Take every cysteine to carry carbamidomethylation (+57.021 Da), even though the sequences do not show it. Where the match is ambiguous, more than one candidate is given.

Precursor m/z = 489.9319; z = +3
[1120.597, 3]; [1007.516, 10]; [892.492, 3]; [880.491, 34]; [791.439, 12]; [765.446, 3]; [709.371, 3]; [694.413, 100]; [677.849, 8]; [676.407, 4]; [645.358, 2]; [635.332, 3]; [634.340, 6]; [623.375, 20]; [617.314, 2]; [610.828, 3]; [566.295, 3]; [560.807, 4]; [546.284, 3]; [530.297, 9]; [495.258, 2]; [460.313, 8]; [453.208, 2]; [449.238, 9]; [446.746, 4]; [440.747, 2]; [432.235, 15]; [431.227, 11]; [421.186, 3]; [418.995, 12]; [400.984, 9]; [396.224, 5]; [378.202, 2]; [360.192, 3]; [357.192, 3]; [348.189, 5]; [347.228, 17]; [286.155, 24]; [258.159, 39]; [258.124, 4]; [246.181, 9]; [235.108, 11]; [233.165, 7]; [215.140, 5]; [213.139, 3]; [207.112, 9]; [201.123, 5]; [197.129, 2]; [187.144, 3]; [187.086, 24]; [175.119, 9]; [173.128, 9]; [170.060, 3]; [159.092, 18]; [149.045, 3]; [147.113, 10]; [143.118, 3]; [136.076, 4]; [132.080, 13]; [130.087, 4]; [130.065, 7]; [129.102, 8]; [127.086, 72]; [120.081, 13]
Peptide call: LSFIDTPKIYDR
Confidence: 99%
Mods: none
Elemental formula: C68H106N16O20
Calculated monoisotopic mass: 1466.7769 Da
Mass error: -2.1 ppm
Share of listed intensity explained: 16%
Backbone bonds with an ion: 9 of 11
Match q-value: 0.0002
Measured neutral mass: 1466.774 Da
Stretches of unproven order: P7-K8, Y10-D11
Assignments: 120.081 = immonium F | 136.076 = immonium Y | 173.128 = a2 | 175.119 = y1 | 201.123 = b2 | 348.189 = b3 | 396.224 = y6++ | 446.746 = y7++ | 453.208 = y3 | 495.258 = y8-H2O++ | 560.807 = y9++ | 566.295 = y4 | 634.340 = y10++ | 677.849 = y11++ | 791.439 = y6 | 892.492 = y7 | 1007.516 = y8 | 1120.597 = y9
Likely interfering peptide: VWAYLTVK/2 at m/z 490.28, with 147.113 = y1 | 246.181 = y2 | 286.155 = b2 | 347.228 = y3 | 357.192 = b3 | 460.313 = y4 | 623.375 = y5 | 694.413 = y6 | 880.491 = y7

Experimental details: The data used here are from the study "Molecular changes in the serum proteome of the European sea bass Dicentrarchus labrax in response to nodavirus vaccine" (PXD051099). The sample is from Dicentrarchus labrax. Sample details: material: blood serum. Digestion of the proteins employed trypsin. For these measurements the instrument was Orbitrap Exploris 480.